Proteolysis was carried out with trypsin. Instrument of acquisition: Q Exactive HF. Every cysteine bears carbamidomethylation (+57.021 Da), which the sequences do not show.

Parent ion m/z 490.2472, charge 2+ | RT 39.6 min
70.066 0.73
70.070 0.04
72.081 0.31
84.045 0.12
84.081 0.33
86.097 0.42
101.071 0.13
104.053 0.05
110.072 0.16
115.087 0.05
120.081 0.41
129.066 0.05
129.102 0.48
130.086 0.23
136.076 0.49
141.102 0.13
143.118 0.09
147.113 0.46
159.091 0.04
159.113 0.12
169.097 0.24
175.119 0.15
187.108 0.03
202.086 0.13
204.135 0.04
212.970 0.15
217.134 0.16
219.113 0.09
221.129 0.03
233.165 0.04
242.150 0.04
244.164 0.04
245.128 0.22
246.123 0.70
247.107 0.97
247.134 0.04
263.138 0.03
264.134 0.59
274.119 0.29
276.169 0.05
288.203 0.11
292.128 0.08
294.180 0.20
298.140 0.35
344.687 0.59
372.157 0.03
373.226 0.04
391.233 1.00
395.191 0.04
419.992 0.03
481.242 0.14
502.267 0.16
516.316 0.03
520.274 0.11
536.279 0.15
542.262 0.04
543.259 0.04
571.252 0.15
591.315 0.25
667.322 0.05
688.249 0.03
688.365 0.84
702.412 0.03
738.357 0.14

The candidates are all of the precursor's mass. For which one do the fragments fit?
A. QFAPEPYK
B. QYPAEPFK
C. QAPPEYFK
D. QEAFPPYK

Option: B; peptide: QYPAEPFK. Compare the matched b and y ions: 2 for A, 8 for B, 2 for C and 1 for D.

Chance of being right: 99%
Peaks accounted for:
- y3, 391.233
- y6, 688.365
- imm P, 70.066
- y6²⁺, 344.687
- a2, 264.134
- imm Y, 136.076
- y1-H2O, 129.102
- y1, 147.113
- imm F, 120.081
- internal PAE, 298.140
- imm K-NH3, 84.081
- b2-H2O, 274.119
- y5, 591.315
- internal PA, 169.097
- y1-NH3, 130.086
- internal PF, 245.128
- y2, 294.180
- y4-H2O, 502.267
- internal PF-CO, 217.134
- b5-H2O, 571.252
- p-H2O²⁺, 481.242
- a1, 101.071
- internal PA-CO, 141.102
- imm E-H2O, 84.045
- y4, 520.274
- b2, 292.128
- y2-H2O, 276.169
- internal PAEPF, 542.262
- internal PAEP, 395.191
- b3-NH3, 372.157
Probably mixed in: AAVAMPYTR (2+), giving y1 175.119, b3 242.150, y4 536.279, y5 667.322, y6 738.357